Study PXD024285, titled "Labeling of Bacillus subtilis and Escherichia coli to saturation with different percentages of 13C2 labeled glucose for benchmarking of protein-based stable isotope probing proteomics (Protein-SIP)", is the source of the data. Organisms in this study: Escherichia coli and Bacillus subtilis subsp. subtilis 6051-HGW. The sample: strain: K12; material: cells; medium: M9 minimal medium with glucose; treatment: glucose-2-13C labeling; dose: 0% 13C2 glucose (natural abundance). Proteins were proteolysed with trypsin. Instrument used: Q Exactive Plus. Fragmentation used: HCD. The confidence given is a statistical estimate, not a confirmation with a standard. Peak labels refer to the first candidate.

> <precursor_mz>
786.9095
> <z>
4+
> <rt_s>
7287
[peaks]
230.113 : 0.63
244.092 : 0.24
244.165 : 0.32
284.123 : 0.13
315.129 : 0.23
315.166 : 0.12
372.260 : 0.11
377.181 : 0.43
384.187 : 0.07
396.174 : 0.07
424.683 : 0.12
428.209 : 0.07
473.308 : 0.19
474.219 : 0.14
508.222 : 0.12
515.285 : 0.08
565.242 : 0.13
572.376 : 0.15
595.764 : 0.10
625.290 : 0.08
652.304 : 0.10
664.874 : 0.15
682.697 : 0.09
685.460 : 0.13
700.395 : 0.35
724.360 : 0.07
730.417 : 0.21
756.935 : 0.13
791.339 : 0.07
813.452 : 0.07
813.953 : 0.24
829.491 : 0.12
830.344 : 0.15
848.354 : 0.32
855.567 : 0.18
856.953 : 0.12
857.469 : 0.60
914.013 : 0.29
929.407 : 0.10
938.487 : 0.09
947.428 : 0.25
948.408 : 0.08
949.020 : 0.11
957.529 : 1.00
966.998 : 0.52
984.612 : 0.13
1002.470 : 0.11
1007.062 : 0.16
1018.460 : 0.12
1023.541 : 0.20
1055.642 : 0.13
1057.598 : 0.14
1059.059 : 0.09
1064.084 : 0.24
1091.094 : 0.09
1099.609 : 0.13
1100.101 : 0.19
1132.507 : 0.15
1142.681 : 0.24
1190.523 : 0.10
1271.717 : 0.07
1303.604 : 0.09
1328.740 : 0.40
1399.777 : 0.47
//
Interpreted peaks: y2 (244.17); y3 (372.26); y4 (473.31); y5 (572.38); y6 (685.46); y8 (855.57); y9 (984.61); y10 (1055.64); y11 (1142.68); y12 (1271.72); y13 (1328.74); y13^2 (664.87); y14 (1399.78); y14^2 (700.40); y15^2 (756.94); y16^2 (813.95); y17^2 (857.47); y18^2 (914.01); y19^2 (957.53); y20^2 (1007.06); y21^2 (1064.08); y22^2 (1099.61); b2 (230.11); b3 (377.18); b4 (508.22); b5 (565.24); b7 (791.34); b8 (848.35); b9 (947.43); b10 (1018.46); b11 (1132.51); y19-NH3^2 (949.02); y22-NH3^2 (1091.09); b8-H2O (830.34); internal-GPE (284.12); internal-LSN (315.17); y22^2 iso1 (1100.10)
Plausible peptides: {"TQFMGPEGVANVSLSNIAGESAEGLLVTKPK": "secure"}
Mods: none
Formula: C137H226N36O46S
Theoretical neutral mass: 3143.6173 Da
Precursor mass error: -2.7 ppm
Matched intensity: 72%
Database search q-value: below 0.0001
Observed mass: 3143.609 Da
Residues the ladder does not order: T1-Q2, P6-E7, G24-L25, P30-K31